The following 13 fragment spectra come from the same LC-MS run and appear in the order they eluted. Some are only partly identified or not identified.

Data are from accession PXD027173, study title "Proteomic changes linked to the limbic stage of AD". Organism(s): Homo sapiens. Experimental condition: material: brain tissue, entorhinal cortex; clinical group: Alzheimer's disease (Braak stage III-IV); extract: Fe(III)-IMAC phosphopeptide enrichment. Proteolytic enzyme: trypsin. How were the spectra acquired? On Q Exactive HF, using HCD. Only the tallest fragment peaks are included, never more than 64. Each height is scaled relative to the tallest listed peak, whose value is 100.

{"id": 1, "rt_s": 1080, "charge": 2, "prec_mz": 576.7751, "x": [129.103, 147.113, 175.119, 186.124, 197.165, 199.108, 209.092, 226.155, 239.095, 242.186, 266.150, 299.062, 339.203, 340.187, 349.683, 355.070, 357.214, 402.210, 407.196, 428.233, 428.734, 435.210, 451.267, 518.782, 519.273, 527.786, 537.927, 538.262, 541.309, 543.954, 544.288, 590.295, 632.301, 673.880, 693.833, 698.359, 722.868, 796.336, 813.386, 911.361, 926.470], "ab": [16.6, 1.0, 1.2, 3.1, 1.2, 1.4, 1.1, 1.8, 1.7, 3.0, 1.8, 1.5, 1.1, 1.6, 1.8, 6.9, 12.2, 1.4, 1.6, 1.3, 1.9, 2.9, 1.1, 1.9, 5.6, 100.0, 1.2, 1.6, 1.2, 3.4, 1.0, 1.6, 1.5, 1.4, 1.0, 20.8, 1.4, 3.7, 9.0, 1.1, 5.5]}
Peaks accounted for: y1 +R 175.119 | y7 796.336 | y8 +D 911.361 | b2 +KL 242.186 | b3 +D 357.214 | y4-H3PO4 402.210 | y7-H3PO4 698.359 | y7-H3PO4++ 349.683 | y8-H3PO4 813.386 | y8-H3PO4++ 407.196 | y9-H3PO4 926.470 | b3-H2O 339.203 | b3-NH3 340.187 | parent-H3PO4++ 527.786
Peptide matches:
1. KLDPAQS[Phospho]ASR - weak
2. KLDPAQSAS[Phospho]R - weak
The fragments leave the site open.
Precursor neutral mass: 1151.536 Da

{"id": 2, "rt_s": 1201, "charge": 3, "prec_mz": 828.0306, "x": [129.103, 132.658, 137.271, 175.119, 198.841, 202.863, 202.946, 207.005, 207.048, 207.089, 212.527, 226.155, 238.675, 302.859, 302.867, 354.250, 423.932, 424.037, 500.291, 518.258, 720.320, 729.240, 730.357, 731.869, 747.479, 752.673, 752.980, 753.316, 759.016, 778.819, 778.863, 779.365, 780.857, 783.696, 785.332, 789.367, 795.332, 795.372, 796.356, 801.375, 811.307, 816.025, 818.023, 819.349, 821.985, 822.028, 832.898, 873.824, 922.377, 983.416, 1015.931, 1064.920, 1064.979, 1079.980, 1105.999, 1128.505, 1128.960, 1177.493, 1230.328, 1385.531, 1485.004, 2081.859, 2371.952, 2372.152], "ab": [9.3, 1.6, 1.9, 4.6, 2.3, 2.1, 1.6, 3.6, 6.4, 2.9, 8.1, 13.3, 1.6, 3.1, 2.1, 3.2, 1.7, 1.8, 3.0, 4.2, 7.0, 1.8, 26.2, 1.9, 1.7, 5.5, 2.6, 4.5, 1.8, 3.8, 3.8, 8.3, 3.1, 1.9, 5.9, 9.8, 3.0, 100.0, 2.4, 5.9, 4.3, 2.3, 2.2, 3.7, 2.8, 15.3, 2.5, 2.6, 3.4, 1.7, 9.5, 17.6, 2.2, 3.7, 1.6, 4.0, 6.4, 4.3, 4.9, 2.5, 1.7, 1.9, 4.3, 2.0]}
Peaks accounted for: y1 +R 175.119 | y4 +EVD 518.258 | y6 +SD 720.320 | y8 +SD 922.377 | y13 1385.531 | y16++ +PPS[Phospho] 873.824 | y19++ +PER 1064.920 | y20++ +K 1128.960 | y20+++ 752.980 | y21++ +P 1177.493 | y21+++ 785.332 | b2 +KP 226.155 | b3 +K 354.250 | b14++ 780.857 | y19-H3PO4++ 1015.931 | y20-H3PO4++ 1079.980 | y21-H3PO4++ 1128.505 | b9-H3PO4++ 500.291 | b14-H3PO4++ 731.869 | b16-H3PO4++ 832.898 | parent-H3PO4+++ 795.372 | parent-H2O+++ 822.028 | y20+++ M+1 753.316
Peptide matches:
1. KPKPERPPS[Phospho]SSSSDSDSDEVDR - strong
Precursor neutral mass: 2481.070 Da

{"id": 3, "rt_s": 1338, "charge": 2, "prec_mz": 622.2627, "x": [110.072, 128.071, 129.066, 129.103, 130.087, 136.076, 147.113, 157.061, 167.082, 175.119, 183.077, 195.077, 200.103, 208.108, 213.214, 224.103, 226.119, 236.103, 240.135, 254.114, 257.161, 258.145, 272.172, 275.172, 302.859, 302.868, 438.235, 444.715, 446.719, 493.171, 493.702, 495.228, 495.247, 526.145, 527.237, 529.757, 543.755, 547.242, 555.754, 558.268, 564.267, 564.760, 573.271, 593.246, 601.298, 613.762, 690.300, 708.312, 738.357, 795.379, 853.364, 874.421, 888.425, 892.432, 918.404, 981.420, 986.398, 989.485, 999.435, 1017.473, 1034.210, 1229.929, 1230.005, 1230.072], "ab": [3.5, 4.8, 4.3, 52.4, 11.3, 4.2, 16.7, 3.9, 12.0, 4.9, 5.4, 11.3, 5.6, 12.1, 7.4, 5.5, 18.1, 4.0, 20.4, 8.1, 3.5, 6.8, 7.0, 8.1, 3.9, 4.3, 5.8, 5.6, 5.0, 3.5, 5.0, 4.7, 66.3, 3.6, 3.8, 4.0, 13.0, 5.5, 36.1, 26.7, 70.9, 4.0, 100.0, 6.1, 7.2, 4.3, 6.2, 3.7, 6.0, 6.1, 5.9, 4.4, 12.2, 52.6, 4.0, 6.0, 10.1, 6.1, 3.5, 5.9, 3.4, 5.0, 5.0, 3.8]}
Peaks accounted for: y1 +K 147.113 | y2 +Q 275.172 | y3 +Y 438.235 | y4 +Y 601.298 | y5 +H 738.357 | y6 +G 795.379 | y7 +P 892.432 | y7++ 446.719 | y8 +P 989.485 | y8++ 495.247 | y1-H2O 129.103 | y1-NH3 130.087 | y2-H2O 257.161 | y2-NH3 258.145 | y9-H3PO4++ 529.757 | b2-H3PO4 157.061 | b3-H3PO4 254.114 | b7-H3PO4 708.312 | b9-H3PO4 999.435 | parent-H3PO4++ 573.271 | imm(H) 110.072 | imm(Y) 136.076
Peptide matches:
1. SS[Phospho]PPGHYYQK - very strong
Precursor neutral mass: 1242.511 Da

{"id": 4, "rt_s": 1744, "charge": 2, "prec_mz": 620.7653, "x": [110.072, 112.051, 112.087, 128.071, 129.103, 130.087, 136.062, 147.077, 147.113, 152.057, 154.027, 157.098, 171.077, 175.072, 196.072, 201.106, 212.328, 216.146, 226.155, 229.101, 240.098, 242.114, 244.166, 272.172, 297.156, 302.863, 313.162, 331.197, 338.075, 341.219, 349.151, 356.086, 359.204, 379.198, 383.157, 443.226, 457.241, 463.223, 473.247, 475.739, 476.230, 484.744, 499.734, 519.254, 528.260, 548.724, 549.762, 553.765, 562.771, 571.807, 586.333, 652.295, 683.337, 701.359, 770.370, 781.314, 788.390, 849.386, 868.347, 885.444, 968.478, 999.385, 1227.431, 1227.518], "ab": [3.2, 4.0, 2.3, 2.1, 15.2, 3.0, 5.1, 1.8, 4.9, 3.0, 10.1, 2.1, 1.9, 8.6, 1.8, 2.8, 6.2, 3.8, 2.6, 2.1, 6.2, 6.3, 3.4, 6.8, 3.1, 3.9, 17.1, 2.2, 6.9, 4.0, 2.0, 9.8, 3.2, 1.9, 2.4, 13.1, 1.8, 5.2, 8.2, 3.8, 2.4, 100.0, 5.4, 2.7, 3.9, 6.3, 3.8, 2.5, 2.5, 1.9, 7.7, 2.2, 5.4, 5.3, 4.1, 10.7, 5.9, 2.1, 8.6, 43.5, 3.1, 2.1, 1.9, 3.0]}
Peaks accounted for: y2 +PR 272.172 | y3 +S 359.204 | y4 +N 473.247 | y5 +I 586.333 | y6 +D 701.359 | y7 +S 788.390 | y8 +P 885.444 | y8++ 443.226 | b2 +SS 175.072 | b3 +T[Phospho] 356.086 | y9-H3PO4 968.478 | y9-H3PO4++ 484.744 | y10-H3PO4++ 528.260 | b3-H2O 338.075 | a2 147.077 | imm(R-NH3) 112.087
Peptide matches:
1. SST[Phospho]PSDINSPR - very strong
Precursor neutral mass: 1239.516 Da

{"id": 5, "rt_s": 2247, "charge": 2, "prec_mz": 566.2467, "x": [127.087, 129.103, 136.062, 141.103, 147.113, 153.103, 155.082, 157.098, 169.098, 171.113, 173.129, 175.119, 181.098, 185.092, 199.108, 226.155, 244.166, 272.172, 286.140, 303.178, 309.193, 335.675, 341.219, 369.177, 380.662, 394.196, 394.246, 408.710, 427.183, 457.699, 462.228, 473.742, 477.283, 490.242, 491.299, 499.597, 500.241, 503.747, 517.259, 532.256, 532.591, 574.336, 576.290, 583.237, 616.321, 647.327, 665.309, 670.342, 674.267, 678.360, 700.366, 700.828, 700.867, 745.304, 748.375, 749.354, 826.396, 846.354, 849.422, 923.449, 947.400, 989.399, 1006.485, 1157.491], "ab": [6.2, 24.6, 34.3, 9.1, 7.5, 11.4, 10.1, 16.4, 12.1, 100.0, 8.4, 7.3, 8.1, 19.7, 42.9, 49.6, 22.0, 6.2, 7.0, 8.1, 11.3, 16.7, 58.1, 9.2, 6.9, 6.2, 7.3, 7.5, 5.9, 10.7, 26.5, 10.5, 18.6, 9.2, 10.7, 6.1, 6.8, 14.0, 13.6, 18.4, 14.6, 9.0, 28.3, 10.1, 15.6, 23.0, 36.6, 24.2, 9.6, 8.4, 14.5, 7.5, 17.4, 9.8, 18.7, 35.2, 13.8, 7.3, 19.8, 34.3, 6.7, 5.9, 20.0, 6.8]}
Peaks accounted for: y1 +R 175.119 | y2 +Q 303.178 | y5 +GFS[Phospho] 674.267 | y6 +A 745.304 | y7 +T 846.354 | y8 +T 947.400 | b2 +SP 185.092 | b3 +T 286.140 | y5-H3PO4 576.290 | y6-H3PO4 647.327 | y7-H3PO4 748.375 | y8-H3PO4 849.422 | y9-H3PO4++ 473.742 | b4-H2O 369.177 | a2 157.098 | parent-H3PO4++ 517.259
Peptide matches:
1. SPTTAGFS[Phospho]QR - very strong
Precursor neutral mass: 1130.479 Da

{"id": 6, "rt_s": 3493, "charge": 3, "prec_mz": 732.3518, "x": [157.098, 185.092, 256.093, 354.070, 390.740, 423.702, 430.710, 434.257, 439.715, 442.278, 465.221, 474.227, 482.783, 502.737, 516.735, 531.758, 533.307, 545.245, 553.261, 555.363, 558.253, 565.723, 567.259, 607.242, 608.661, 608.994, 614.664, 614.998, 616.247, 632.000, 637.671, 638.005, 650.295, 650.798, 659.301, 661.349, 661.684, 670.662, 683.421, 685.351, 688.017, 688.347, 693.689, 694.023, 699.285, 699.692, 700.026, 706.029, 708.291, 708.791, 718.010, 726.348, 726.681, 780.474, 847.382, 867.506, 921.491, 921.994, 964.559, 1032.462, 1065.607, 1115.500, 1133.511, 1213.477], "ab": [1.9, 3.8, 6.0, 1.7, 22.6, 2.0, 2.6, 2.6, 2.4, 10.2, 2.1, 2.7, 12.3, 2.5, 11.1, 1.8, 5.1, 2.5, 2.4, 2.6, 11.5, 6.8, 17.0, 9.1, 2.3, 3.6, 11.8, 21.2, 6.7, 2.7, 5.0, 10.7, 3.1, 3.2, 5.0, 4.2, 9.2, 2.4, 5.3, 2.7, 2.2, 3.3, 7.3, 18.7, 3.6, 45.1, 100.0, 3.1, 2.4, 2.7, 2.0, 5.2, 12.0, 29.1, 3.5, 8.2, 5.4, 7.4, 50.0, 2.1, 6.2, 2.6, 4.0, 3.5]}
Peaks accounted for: y4 442.278 | y5 +L 555.363 | y7 +GA 683.421 | y8 +P 780.474 | y8++ 390.740 | y9 +S 867.506 | y9++ 434.257 | y10 +P 964.559 | y10++ 482.783 | y11 +T 1065.607 | y11++ 533.307 | y19++ 921.491 | y19+++ 614.664 | b3 +DAS[Phospho] 354.070 | b11++ 565.723 | b12++ +T 616.247 | b14++ +PS 708.291 | b3-H3PO4 256.093 | b9-H3PO4 847.382 | b11-H3PO4 1032.462 | b11-H3PO4++ 516.735 | b12-H3PO4 1133.511 | b12-H2O 1213.477 | b12-H3PO4++ 567.259 | b12-H2O++ 607.242 | b14-H3PO4++ 659.301 | b14-H2O++ 699.285 | parent-H3PO4+++ 699.692 | parent-H2O+++ 726.348 | parent-NH3+++ 726.681 | int. PS-CO 157.098 | int. PS 185.092 | y19+++ M+1 614.998 | parent-H3PO4+++ M+1 700.026 | b14++ M+1 708.791 | y19++ M+1 921.994
Peptide matches:
1. DAS[Phospho]PGRGSHGQTPSPGALPLGR - strong
Precursor neutral mass: 2194.034 Da

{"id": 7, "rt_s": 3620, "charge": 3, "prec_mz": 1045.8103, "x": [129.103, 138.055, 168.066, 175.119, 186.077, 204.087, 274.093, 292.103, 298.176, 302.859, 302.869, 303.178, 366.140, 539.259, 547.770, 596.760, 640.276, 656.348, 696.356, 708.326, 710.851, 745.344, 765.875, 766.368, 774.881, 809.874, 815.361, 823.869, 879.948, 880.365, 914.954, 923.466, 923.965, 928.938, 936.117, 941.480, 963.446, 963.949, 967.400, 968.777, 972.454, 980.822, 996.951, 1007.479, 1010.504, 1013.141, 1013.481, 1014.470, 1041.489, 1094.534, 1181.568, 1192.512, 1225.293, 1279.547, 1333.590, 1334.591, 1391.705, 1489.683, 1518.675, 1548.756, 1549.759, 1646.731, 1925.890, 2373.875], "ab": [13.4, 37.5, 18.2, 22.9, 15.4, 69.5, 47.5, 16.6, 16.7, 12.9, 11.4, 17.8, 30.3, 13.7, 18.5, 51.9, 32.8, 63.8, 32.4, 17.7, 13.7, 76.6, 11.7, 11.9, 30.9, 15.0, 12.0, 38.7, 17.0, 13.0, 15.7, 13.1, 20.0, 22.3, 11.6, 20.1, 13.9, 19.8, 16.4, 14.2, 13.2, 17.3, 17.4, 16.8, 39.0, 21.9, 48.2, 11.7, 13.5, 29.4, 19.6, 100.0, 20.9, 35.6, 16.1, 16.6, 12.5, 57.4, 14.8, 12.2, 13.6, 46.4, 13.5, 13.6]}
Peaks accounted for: y1 +R 175.119 | y2 +Q 303.178 | y5 +PQQ 656.348 | y7 +GS[Phospho] 880.365 | y8 +S 967.400 | y10 +PQ 1192.512 | y10++ 596.760 | y11 +S 1279.547 | y11++ 640.276 | y13 +PL 1489.683 | y13++ 745.344 | y18++ 1014.470 | y25+++ 968.777 | b9 941.480 | b12 +S[Phospho]PQ 1333.590 | b14 +GQ 1518.675 | b15 +Q 1646.731 | b15++ 823.869 | b17++ +PL 928.938 | b18++ +S 972.454 | y10-H3PO4 1094.534 | y10-H3PO4++ 547.770 | y11-H3PO4 1181.568 | y13-H3PO4 1391.705 | y13-H3PO4++ 696.356 | b9-H2O 923.466 | b10-H3PO4 1010.504 | b14-H3PO4++ 710.851 | b15-H3PO4 1548.756 | b15-H3PO4++ 774.881 | b15-NH3++ 815.361 | b17-H3PO4++ 879.948 | b18-H2O 1925.890 | b18-H2O++ 963.446 | b18-NH3++ 963.949 | parent-H3PO4+++ 1013.141 | int. PLS 298.176 | int. PQGQQ 539.259 | parent-H3PO4+++ M+1 1013.481 | b12 M+1 1334.591 | b15-H3PO4 M+1 1549.759
Peptide matches:
1. SGSPSQQRLS[Phospho]PQGQQPLSPQSGS[Phospho]PQQQR - moderate
Precursor neutral mass: 3134.409 Da

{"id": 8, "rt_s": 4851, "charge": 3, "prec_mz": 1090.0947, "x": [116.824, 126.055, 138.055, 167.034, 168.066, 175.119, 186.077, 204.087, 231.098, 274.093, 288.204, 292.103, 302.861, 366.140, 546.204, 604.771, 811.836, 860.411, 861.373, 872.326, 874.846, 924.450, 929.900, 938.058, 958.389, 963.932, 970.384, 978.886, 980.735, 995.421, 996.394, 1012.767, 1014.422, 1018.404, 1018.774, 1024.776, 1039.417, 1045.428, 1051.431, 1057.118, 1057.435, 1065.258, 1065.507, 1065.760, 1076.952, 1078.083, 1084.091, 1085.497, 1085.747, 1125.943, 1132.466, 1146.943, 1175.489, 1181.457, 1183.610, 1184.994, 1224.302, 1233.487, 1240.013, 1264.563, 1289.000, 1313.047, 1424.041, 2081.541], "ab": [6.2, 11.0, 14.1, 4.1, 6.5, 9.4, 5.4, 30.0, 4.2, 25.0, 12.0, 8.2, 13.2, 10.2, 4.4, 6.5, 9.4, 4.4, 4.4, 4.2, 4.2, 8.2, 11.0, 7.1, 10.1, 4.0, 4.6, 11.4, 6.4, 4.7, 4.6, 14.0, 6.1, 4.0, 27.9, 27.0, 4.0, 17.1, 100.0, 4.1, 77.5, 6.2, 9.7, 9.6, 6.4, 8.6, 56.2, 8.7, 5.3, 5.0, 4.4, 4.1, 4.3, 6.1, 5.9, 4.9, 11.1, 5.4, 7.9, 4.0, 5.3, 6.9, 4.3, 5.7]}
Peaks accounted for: y1 +R 175.119 | y2 +L 288.204 | y8 958.389 | y10++ +HL 604.771 | y16++ 978.886 | y18++ +YM 1125.943 | y20++ +SQ 1233.487 | b2 +ET 231.098 | b5 +EGE 546.204 | b9 1018.404 | b10 +Y 1181.457 | y8-H3PO4 860.411 | y14-H3PO4++ 811.836 | y15-H3PO4++ 861.373 | y16-H3PO4++ 929.900 | y16-NH3++ 970.384 | y17-H3PO4++ 995.421 | y18-H3PO4++ 1076.952 | y21-NH3++ 1289.000 | y22-H3PO4++ 1313.047 | b8-H2O 872.326 | b19-H2O++ 1146.943 | parent-H3PO4+++ 1057.435 | parent-H2O+++ 1084.091
Peptide matches:
1. ETEGEEQSQYMHVGS[Phospho]C[Carbamidomethyl]QHLS[Phospho]SSAEELR - weak
2. ETEGEEQSQYMHVGS[Phospho]C[Carbamidomethyl]QHLSSS[Phospho]AEELR - very weak
3. ETEGEEQSQYMHVGS[Phospho]C[Carbamidomethyl]QHLSS[Phospho]SAEELR - very weak
The fragments leave the site open.
Precursor neutral mass: 3267.262 Da

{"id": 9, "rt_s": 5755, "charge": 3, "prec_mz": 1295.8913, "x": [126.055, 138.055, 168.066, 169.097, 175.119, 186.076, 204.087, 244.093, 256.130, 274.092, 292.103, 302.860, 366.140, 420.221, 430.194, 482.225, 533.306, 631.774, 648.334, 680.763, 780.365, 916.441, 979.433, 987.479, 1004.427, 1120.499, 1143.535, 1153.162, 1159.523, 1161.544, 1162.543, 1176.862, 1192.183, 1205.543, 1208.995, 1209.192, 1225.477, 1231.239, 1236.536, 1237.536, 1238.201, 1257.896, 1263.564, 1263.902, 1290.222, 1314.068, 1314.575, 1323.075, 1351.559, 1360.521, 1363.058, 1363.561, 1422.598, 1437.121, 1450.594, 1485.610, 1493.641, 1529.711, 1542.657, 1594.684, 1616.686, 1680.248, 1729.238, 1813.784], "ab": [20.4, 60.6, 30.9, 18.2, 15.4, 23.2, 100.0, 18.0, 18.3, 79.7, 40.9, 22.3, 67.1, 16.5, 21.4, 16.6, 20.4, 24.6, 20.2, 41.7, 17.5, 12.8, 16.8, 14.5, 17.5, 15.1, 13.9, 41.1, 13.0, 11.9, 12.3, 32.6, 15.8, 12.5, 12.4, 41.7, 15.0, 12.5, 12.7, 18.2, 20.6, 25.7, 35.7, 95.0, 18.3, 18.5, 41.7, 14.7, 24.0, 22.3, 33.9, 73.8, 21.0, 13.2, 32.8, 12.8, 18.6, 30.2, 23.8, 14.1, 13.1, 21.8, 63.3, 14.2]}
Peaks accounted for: y1 +R 175.119 | y4 +SAS 420.221 | y5 +L 533.306 | y6 +D 648.334 | y9 +SED 979.433 | y11 +QE 1236.536 | y12 +D 1351.559 | y13 +A 1422.598 | y14 +A 1493.641 | y15 +T 1594.684 | y25++ 1363.058 | y28++ +ASS 1485.610 | b5 430.194 | b9 916.441 | b10 +A 987.479 | b12 +SS 1161.544 | y25-H3PO4++ 1314.068 | b3-H2O 244.093 | b12-H2O 1143.535 | parent-NH3+++ 1290.222 | int. SPA 256.130 | b12 M+1 1162.543 | y11 M+1 1237.536 | y25-H3PO4++ M+1 1314.575 | y25++ M+1 1363.561
Peptide matches:
1. SSSPAPEFLASSPPDNKS[Phospho]PDEATAADQESEDDLSASR - strong
Precursor neutral mass: 3884.652 Da

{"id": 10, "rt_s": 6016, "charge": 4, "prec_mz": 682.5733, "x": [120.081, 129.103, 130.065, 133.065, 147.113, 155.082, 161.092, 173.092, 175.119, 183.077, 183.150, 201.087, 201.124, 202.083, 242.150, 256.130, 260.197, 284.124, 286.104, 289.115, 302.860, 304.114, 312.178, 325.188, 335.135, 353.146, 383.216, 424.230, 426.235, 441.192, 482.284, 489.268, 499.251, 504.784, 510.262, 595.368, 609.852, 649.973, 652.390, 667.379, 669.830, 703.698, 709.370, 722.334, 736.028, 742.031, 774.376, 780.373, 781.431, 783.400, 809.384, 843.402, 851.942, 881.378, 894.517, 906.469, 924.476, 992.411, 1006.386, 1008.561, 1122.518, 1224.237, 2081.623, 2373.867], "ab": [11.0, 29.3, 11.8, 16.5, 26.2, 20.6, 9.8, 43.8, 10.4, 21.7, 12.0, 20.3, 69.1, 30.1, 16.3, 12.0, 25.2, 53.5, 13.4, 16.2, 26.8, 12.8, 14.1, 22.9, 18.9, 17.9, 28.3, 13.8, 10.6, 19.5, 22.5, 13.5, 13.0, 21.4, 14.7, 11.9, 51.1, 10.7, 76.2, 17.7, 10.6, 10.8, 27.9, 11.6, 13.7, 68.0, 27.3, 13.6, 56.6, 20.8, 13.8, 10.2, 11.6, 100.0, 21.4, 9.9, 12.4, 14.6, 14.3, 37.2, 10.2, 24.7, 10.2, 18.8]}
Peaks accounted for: y1 +R 175.119 | y2 +H 312.178 | y3 +A 383.216 | y4 +V 482.284 | y5 +L 595.368 | y6 +G 652.390 | y7 +E 781.431 | y8 +L 894.517 | y9 +N 1008.561 | y9++ 504.784 | y11++ +PL 609.852 | y15++ 851.942 | y19+++ 742.031 | y20+++ +D 780.373 | y21+++ +S 809.384 | b2 +EA 201.087 | b2-H2O 183.077 | b3-H2O 284.124 | a2 173.092 | int. TSD-H2O 286.104 | int. TSD 304.114 | int. PLN 325.188
Peptide matches:
1. EATSDPSRT[Phospho]PEEEPLNLEGLVAHR - weak
2. EATSDPS[Phospho]RTPEEEPLNLEGLVAHR - very weak
3. EAT[Phospho]SDPSRTPEEEPLNLEGLVAHR - very weak
4. EATS[Phospho]DPSRTPEEEPLNLEGLVAHR - very weak
The fragments leave the site open.
Precursor neutral mass: 2726.264 Da

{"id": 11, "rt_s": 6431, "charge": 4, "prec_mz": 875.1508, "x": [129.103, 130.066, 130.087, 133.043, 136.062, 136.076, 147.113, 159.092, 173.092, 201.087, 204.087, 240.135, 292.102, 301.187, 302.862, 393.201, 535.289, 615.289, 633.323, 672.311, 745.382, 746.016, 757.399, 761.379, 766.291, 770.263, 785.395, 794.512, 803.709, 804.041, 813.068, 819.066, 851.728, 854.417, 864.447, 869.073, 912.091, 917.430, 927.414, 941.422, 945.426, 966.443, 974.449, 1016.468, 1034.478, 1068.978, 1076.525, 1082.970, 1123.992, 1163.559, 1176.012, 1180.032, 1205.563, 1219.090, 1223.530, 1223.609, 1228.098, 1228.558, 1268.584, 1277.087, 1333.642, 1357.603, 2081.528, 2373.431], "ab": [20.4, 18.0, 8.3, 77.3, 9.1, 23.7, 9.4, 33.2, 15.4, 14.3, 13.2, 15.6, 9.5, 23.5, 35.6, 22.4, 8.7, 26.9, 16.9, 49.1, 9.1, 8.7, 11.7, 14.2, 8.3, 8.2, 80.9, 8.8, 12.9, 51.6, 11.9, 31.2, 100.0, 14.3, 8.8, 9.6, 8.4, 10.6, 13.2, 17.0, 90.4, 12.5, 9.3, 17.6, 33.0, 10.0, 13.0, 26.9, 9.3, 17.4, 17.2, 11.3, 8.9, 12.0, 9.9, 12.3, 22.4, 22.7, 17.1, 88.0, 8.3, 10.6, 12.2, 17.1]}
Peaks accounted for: y1 +K 147.113 | y3 +PG 301.187 | y5 +FS 535.289 | y8 +SLE 864.447 | y10 +PD 1076.525 | y11 +S 1163.559 | y14++ +PTK 745.382 | y21++ 1180.032 | y22++ +P 1228.558 | y23++ +P 1277.087 | y23+++ 851.728 | b5 615.289 | b6 +G 672.311 | b7 +L 785.395 | b7++ 393.201 | b8 +C[Carbamidomethyl] 945.426 | y1-H2O 129.103 | y1-NH3 130.087 | y23-H3PO4++ 1228.098 | b8-H2O 927.414 | b23-H3PO4++ 1268.584 | a7 757.399 | a8 917.430 | imm(C(cam)) 133.043 | imm(Y) 136.076
Peptide matches:
1. HQSYVGLC[Carbamidomethyl]PPLEETETS[Phospho]PTKSPDSLEFSPGK - weak
2. HQSYVGLC[Carbamidomethyl]PPLEETET[Phospho]SPTKSPDSLEFSPGK - very weak
3. HQSYVGLC[Carbamidomethyl]PPLEET[Phospho]ETSPTKSPDSLEFSPGK - very weak
The fragments leave the site open.
Precursor neutral mass: 3496.574 Da

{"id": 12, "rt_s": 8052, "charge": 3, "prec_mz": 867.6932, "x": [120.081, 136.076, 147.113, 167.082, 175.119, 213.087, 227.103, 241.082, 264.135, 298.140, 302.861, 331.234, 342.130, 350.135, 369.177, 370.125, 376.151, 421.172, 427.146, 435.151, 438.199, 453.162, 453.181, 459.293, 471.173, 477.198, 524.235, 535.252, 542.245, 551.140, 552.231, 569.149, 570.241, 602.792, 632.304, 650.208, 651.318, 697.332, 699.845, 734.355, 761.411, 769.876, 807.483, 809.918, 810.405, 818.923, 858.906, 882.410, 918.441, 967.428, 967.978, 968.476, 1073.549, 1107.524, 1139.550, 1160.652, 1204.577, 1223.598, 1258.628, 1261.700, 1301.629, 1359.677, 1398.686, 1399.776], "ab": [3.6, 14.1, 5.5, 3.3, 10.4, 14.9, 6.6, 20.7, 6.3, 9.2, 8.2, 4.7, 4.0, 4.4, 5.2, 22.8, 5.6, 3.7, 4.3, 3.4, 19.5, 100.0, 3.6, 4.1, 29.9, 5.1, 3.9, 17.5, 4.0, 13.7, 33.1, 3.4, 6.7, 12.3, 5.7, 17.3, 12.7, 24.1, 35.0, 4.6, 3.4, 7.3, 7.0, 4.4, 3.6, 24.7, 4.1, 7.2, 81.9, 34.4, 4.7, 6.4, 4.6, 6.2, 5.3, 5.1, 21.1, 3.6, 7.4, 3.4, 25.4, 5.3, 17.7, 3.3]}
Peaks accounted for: y1 +R 175.119 | y5 697.332 | y7 +GQ 882.410 | y9 +PQ 1107.524 | y10 +P 1204.577 | y10++ 602.792 | y11 +P 1301.629 | y11++ 651.318 | y12 +P 1398.686 | y12++ 699.845 | y17++ 967.428 | b4 569.149 | y13-H3PO4++ 734.355 | y14-H3PO4++ 769.876 | y17-H3PO4++ 918.441 | y18-H3PO4++ 967.978 | b2-H3PO4 241.082 | b3-H3PO4 370.125 | b4-H3PO4 471.173 | b4-H2O 551.140 | b5-H3PO4 570.241 | b5-H2O 650.208 | int. PE 227.103 | int. PEA 298.140 | int. PEAA 369.177 | imm(F) 120.081 | imm(Y) 136.076 | y18-H3PO4++ M+1 968.476
Peptide matches:
1. [Acetyl]-S[Phospho]EETVPEAAS[Phospho]PPPPQGQPYFDR - very strong
Precursor neutral mass: 2600.058 Da

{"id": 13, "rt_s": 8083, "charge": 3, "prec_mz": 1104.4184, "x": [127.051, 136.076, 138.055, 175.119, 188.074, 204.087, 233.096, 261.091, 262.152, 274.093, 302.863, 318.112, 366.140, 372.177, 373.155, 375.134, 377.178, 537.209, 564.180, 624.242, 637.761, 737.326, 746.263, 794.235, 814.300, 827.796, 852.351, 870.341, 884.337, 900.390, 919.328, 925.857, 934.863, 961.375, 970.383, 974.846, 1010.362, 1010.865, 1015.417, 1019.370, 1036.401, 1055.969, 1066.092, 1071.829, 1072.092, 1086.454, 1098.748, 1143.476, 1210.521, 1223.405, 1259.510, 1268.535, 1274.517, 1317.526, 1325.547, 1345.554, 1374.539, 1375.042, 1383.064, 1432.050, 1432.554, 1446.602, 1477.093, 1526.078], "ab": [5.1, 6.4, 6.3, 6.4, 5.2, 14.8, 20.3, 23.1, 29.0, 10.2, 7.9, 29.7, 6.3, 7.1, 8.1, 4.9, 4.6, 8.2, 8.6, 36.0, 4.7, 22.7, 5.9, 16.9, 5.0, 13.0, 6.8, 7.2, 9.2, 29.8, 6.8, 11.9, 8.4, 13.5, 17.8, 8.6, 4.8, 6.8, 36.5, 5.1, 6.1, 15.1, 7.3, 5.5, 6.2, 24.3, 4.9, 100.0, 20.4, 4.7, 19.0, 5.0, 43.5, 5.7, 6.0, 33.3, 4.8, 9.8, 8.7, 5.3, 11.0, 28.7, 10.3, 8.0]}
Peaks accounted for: y1 +R 175.119 | y2 +S 262.152 | y3 +D 377.178 | y4 +C[Carbamidomethyl] 537.209 | y5 +S 624.242 | y6 +L 737.326 | y7 +Y 900.390 | y8 +D 1015.417 | y9 +A 1086.454 | y10 +G 1143.476 | y11 +M 1274.517 | y11++ 637.761 | y12 +A 1345.554 | y13 +T 1446.602 | y21++ 1259.510 | y23++ +DD 1374.539 | y24++ +D 1432.050 | y26++ +GM 1526.078 | b2 +ME 261.091 | b3 +G 318.112 | b5 +MD 564.180 | b7 +DD 794.235 | b17++ 1019.370 | y21-H3PO4++ 1210.521 | y23-H3PO4++ 1325.547 | y24-H3PO4++ 1383.064 | y26-H3PO4++ 1477.093 | b13-H3PO4++ 746.263 | b14-H3PO4++ 827.796 | b15-H3PO4++ 884.337 | b16-H3PO4++ 934.863 | b16-H2O++ 974.846 | b17-H3PO4++ 970.383 | b17-H2O++ 1010.362 | b17-NH3++ 1010.865 | a2 233.096 | parent-NH3+++ 1098.748 | int. MGAD 375.134 | imm(Y) 136.076 | y23++ M+1 1375.042 | y24++ M+1 1432.554
Peptide matches:
1. MEGMDDDPEDRMS[Phospho]YLTAMGADYLSC[Carbamidomethyl]DSR - very strong
Precursor neutral mass: 3310.233 Da